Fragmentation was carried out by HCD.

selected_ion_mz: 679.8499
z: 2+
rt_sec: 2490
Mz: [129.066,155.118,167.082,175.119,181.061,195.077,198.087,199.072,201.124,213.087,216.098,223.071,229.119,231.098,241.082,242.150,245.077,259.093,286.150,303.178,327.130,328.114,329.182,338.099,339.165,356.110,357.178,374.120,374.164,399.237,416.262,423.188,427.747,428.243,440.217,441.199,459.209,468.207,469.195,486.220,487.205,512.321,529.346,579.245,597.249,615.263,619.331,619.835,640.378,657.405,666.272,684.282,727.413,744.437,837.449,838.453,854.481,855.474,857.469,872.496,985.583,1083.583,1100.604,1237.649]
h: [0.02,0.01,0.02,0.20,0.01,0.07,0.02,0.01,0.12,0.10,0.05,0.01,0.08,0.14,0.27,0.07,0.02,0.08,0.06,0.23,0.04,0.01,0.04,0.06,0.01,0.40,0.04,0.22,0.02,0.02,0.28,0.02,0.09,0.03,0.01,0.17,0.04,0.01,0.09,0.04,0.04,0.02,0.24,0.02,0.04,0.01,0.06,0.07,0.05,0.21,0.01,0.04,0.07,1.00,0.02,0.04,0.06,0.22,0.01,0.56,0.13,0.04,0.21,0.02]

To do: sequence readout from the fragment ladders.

At charge 2+, a precursor m/z of 679.8499 gives a neutral mass of 1357.685 Da.

y series, reading in from the C-terminus, initial value water plus a proton (19.018):
y1 175.119: +156.101 = R
y2 303.178: +128.059 = Q
y3 416.262: +113.084 = L/I
y4 529.346: +113.084 = L/I
y5 657.405: +128.059 = Q
y6 744.437: +87.032 = S
y7 872.496: +128.059 = Q
y8 985.583: +113.087 = L/I
y9 1100.604: +115.021 = D
Intact peptide (MH+) less the final y ion: 258.09 = a mass that would fit E + E

b series (read from the N-terminus; start 1.007, a proton):
b2 259.093: +258.086 = a mass that would fit E + E
b3 374.120: +115.027 = D
b4 487.205: +113.085 = L/I
b5 615.263: +128.058 = Q

Together the steps give {258.086}DLQSQLLQR, with each open stretch written as its mass. Read L as L or I.

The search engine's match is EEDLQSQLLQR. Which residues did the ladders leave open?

Gap 258.086 -> EE (258.085)
Whole peptide: calculated 1357.684 Da, measured 1357.685.

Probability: 99%
Identified fragments:
175.119	y1+ +R
303.178	y2+ +Q
416.262	y3+ +L
529.346	y4+ +L
657.405	y5+ +Q
744.437	y6+ +S
872.496	y7+ +Q
985.583	y8+ +L
1100.604	y9+ +D
259.093	b2+ +EE
374.120	b3+ +D
487.205	b4+ +L
615.263	b5+ +Q
286.150	y2-NH3+
399.237	y3-NH3+
512.321	y4-NH3+
640.378	y5-NH3+
727.413	y6-NH3+
854.481	y7-H2O+
855.474	y7-NH3+
427.747	y7-H2O++
428.243	y7-NH3++
1083.583	y9-NH3+
241.082	b2-H2O+
356.110	b3-H2O+
469.195	b4-H2O+
597.249	b5-H2O+
684.282	b6-H2O+
231.098	a2+
459.209	a4+
198.087	int(QS-H2O)
201.124	int(DL-CO)
216.098	int(QS)
229.119	int(DL)
242.150	int(LQ)
245.077	int(ED)
329.182	int(LQS)
357.178	int(DLQ)
486.220	int(EDLQ)